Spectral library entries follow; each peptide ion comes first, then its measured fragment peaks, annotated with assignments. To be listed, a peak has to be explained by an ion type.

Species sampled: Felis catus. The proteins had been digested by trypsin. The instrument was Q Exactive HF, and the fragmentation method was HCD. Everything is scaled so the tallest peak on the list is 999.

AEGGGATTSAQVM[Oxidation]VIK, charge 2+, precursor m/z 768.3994
129.102 932 y1-H2O
130.087 302 y1-NH3
147.113 648 y1
172.072 387 internal GGG
173.092 999 a2
186.088 216 internal GGA
201.087 780 b2
243.108 374 internal GGGA
258.108 209 b3
260.197 318 y2
344.157 233 a5
354.140 462 b5-H2O
359.266 209 y3
372.152 207 b5
442.300 327 y4-CH4SO
506.302 388 y4
605.372 256 y5
733.424 204 y6
804.466 278 y7
827.498 502 y8-CH4SO
891.495 558 y8
928.548 437 y9-CH4SO
992.552 486 y9
1029.593 521 y10-CH4SO
1093.587 547 y10
Certainty: very high, 99%